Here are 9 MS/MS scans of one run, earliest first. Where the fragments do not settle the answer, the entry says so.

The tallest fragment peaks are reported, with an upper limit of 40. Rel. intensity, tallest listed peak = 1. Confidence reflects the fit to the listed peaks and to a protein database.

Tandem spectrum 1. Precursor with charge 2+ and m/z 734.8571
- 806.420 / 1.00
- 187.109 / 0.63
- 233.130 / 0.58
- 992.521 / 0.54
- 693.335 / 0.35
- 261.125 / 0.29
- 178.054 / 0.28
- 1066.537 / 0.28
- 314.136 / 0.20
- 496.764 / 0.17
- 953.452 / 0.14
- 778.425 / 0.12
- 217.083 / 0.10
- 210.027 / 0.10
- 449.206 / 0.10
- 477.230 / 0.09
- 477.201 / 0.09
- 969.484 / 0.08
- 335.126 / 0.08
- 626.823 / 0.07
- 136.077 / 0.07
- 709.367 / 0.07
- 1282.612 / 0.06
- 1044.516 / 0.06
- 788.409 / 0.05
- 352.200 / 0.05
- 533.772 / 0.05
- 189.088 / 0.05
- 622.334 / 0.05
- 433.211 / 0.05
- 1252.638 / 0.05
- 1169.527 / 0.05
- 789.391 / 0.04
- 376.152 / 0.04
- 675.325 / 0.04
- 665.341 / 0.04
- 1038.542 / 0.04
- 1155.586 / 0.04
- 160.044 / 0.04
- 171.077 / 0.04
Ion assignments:
- Y immonium, 136.08
- y2, 187.11
- a2, 189.09
- b2, 217.08
- b3, 314.14
- THI internal, 352.20
- DPY internal, 376.15
- a4, 449.21
- b4, 477.20
- y10^2+, 496.76
- y12^2+, 626.82
- y13-H2O^2+, 675.33
- y10, 992.52
- y11, 1155.59
- b11, 1169.53
- y12, 1252.64
- b12, 1282.61
Assignment: TDPYPSGNVTHIPA
Probability: 0.85

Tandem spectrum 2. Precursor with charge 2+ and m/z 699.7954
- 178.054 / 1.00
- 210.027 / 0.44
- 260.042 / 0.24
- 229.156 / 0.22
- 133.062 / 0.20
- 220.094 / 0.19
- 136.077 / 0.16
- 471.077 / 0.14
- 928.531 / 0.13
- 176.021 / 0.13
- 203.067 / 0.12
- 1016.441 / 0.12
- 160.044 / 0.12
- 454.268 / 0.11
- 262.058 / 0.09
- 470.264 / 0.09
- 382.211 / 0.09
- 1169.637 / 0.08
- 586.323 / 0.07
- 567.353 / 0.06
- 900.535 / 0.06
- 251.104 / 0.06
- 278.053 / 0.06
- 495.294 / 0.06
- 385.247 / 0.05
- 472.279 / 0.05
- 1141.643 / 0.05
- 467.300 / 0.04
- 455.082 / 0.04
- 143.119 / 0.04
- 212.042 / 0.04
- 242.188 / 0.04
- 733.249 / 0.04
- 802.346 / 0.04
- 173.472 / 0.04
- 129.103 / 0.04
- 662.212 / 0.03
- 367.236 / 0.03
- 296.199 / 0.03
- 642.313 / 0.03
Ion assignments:
- y1, 133.06
- Y immonium, 136.08
- a2, 143.12
- y2-NH3, 203.07
- y2, 220.09
- b5, 470.26
- b7, 642.31
- b8, 802.35
- b10, 1016.44
Assignment: IGIADGDC[+57.0215]VDYSN
Probability: 0.99

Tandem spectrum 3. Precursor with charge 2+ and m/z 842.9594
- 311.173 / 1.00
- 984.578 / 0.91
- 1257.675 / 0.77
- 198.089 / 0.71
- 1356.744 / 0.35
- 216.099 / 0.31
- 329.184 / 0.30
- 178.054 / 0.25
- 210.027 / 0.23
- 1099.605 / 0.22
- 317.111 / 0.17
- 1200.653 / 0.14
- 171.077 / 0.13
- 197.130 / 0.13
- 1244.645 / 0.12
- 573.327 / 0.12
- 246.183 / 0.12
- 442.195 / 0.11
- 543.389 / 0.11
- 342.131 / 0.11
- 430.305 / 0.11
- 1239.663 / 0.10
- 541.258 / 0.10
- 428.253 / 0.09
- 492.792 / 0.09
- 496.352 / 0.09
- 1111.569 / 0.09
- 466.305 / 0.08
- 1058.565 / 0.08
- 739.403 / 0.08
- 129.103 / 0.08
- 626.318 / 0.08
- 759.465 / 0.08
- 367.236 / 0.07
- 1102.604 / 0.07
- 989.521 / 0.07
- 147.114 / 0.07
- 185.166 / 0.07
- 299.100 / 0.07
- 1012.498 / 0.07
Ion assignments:
- y1-H2O, 129.10
- y1, 147.11
- b2-H2O, 198.09
- b2, 216.10
- y2, 246.18
- b3-H2O, 311.17
- b3, 329.18
- b4, 428.25
- y4, 430.31
- TDPQ internal, 442.20
- y9^2+, 492.79
- y5, 543.39
- PQTDIA internal, 626.32
- y7, 759.47
- y9, 984.58
- y10, 1099.61
- y11, 1200.65
- y12-H2O, 1239.66
- y12, 1257.68
- y13, 1356.74
Assignment: [+57.0215]-GTIVGTDPQTDIAIVK
Probability: 0.70

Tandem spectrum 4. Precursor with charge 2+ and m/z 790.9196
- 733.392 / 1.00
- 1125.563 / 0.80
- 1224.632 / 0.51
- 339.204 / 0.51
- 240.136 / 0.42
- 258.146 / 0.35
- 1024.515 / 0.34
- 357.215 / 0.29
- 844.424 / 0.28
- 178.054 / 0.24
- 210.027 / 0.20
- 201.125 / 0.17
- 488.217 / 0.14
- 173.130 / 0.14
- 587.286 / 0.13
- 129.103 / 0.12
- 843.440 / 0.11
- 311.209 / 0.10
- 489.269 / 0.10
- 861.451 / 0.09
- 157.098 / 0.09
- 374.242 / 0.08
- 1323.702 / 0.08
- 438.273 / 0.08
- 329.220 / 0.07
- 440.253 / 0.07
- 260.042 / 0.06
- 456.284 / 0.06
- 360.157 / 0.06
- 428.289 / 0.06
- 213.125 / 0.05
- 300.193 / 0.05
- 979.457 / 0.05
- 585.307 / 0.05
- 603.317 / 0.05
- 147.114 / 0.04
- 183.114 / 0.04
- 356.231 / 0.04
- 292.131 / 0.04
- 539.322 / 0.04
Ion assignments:
- a2, 129.10
- y1, 147.11
- b2, 157.10
- VT-CO internal, 173.13
- VT-H2O internal, 183.11
- VT internal, 201.13
- b3-H2O, 240.14
- b3, 258.15
- YQ internal, 292.13
- VTV internal, 300.19
- a4, 329.22
- b4-H2O, 339.20
- y3-H2O, 356.23
- b4, 357.22
- PFD internal, 360.16
- y3, 374.24
- a5, 428.29
- b5-H2O, 438.27
- b5, 456.28
- QPFD internal, 488.22
- y4, 489.27
- b6-H2O, 539.32
- PFDQV internal, 587.29
- y6, 733.39
- y7-H2O, 843.44
- y7-NH3, 844.42
- y7, 861.45
- y8, 1024.52
- y9, 1125.56
- y10, 1224.63
- y11, 1323.70
Assignment: GVTVVTYQPFDQVK
Probability: 0.99

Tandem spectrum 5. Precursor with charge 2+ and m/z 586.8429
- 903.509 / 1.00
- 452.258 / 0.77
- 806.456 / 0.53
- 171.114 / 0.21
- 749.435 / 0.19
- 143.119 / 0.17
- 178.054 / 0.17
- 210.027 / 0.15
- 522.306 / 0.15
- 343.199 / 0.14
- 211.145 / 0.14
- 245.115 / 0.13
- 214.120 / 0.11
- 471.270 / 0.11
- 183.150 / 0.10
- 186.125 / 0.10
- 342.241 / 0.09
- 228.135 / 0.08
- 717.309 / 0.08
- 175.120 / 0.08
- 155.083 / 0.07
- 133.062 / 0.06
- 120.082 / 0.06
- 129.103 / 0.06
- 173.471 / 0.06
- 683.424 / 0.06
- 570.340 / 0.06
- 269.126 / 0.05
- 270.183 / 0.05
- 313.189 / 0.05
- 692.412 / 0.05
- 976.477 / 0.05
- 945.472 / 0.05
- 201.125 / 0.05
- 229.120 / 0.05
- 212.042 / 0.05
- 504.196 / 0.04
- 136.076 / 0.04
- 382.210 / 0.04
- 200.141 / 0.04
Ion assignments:
- Y immonium, 136.08
- a2, 143.12
- PG internal, 155.08
- b2, 171.11
- y1, 175.12
- GGI internal, 228.14
- PGGG internal, 269.13
- b3, 270.18
- PGGGI internal, 382.21
- y9^2+, 452.26
- y4, 522.31
- y6, 692.41
- y7, 749.44
- y8, 806.46
- y9, 903.51
Assignment: GIVPGGGIAYIR
Probability: 0.99

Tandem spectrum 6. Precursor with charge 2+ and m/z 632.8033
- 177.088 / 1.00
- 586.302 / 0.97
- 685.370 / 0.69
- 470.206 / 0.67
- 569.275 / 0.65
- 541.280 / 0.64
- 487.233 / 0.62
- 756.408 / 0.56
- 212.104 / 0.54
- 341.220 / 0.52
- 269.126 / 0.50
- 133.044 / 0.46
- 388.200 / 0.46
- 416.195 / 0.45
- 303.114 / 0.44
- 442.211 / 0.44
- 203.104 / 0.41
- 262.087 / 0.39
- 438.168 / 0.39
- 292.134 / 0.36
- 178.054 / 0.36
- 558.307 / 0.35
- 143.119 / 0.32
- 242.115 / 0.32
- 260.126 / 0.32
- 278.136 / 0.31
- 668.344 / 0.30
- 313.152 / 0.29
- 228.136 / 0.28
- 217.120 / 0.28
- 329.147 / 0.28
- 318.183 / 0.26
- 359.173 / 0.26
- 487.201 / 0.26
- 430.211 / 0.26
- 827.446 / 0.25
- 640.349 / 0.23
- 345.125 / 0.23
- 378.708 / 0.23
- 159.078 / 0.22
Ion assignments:
- C(cam) immonium, 133.04
- y2-H2O, 159.08
- y2, 177.09
- TT internal, 203.10
- PN internal, 212.10
- y3-H2O, 260.13
- C[+57.0215]T internal, 262.09
- b3, 269.13
- y3, 278.14
- AAC[+57.0215] internal, 303.11
- FAV internal, 318.18
- AVVA internal, 341.22
- PNF internal, 359.17
- a4, 388.20
- b4, 416.20
- PNFA internal, 430.21
- y4, 438.17
- b5-NH3, 470.21
- b5, 487.23
- a6, 558.31
- b6-NH3, 569.28
- b6, 586.30
- b7-NH3, 668.34
- b7, 685.37
- b8, 756.41
- b9, 827.45
Assignment: GPNFAVVAAC[+57.0215]TTG
Probability: 0.99

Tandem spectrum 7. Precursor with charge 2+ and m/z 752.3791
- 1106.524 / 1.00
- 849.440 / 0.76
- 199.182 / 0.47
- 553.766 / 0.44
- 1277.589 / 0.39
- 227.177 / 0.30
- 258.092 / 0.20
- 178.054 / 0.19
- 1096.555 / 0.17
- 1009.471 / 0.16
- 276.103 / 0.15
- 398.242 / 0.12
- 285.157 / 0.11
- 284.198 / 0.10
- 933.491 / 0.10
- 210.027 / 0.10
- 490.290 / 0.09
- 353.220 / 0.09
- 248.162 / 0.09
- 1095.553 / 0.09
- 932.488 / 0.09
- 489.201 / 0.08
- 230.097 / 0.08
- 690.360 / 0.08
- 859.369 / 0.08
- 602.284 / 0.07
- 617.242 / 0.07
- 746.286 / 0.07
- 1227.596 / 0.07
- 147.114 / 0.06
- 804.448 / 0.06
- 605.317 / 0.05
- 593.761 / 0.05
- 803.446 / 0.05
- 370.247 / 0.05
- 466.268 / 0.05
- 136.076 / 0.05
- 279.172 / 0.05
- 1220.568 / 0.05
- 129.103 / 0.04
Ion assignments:
- y1-H2O, 129.10
- y1, 147.11
- a2, 199.18
- b2, 227.18
- PC[+57.0215]-CO internal, 230.10
- y2, 248.16
- PC[+57.0215] internal, 258.09
- b3, 284.20
- LGN internal, 285.16
- a4, 370.25
- b4, 398.24
- PFDE internal, 489.20
- y4, 490.29
- y9^2+, 553.77
- PFDEI internal, 602.28
- y5, 605.32
- PC[+57.0215]PFD internal, 617.24
- PC[+57.0215]PFDE internal, 746.29
- y7, 849.44
- y8, 1009.47
- y9, 1106.52
- y10, 1220.57
- y11, 1277.59
Assignment: ILGNPC[+57.0215]PFDEITK
Probability: 0.99

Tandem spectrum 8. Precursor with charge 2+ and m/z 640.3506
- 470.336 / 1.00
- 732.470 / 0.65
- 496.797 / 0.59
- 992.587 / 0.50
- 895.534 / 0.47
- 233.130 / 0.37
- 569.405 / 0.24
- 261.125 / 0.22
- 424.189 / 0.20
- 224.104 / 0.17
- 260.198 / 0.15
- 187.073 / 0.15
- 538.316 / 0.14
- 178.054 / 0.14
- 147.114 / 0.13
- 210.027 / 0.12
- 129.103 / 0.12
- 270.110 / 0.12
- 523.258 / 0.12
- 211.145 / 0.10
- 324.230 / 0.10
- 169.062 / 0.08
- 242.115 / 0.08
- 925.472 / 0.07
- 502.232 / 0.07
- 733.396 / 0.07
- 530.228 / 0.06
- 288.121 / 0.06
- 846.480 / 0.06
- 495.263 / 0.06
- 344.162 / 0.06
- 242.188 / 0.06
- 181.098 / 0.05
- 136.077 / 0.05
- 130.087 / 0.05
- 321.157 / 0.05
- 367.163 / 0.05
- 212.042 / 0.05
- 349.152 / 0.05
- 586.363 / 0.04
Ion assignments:
- y1-H2O, 129.10
- y1-NH3, 130.09
- Y immonium, 136.08
- y1, 147.11
- b2-H2O, 169.06
- b2, 187.07
- PL internal, 211.15
- PY-CO internal, 233.13
- y2-H2O, 242.19
- y2, 260.20
- PY internal, 261.13
- b3-H2O, 270.11
- b3, 288.12
- PLL internal, 324.23
- b4-H2O, 367.16
- PYY internal, 424.19
- y4, 470.34
- y8^2+, 496.80
- PYYV internal, 523.26
- b5-H2O, 530.23
- y9-H2O^2+, 538.32
- y5, 569.41
- y6, 732.47
- PYYVPL internal, 733.40
- y7, 895.53
- y8, 992.59
Assignment: EGTPYYVPLLK
Probability: 0.99

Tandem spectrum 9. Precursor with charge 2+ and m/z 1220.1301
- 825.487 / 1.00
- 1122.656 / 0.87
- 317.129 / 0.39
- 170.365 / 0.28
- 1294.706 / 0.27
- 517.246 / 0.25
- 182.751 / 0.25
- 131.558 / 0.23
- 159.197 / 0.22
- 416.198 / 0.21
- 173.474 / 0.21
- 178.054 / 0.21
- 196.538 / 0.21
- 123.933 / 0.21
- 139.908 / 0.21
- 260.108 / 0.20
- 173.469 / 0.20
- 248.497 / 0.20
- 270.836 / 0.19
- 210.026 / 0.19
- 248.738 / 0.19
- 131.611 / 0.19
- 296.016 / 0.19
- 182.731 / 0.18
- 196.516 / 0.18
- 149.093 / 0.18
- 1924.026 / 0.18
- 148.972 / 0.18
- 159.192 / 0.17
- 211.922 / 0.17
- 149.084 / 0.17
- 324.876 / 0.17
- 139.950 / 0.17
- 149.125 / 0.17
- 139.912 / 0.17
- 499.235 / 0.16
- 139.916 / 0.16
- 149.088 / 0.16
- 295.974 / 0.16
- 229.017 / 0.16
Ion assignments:
- b2, 260.11
- b3, 317.13
- b4, 416.20
- b5-H2O, 499.24
- b5, 517.25
- y7, 825.49
- y10, 1122.66
- y12, 1294.71
Assignment: [+57.0215]-AMGVTPIDFGVGDPTVPTPEIIR
Probability: 0.40

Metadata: The biological source of the sample is Candidatus Kuenenia stuttgartensis. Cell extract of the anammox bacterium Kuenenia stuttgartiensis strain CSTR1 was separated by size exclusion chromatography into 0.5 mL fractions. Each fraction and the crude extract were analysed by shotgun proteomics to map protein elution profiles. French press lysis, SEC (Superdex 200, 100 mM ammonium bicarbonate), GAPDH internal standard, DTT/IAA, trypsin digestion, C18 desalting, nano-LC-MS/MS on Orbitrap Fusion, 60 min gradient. Experimental condition: run type: fraction series; strain: CSTR1; material: cell extract; extract: size exclusion fraction F17 (0.5 mL); fraction: F17. For digestion, trypsin was used. Fragment spectra were generated by HCD and measured on Orbitrap Fusion.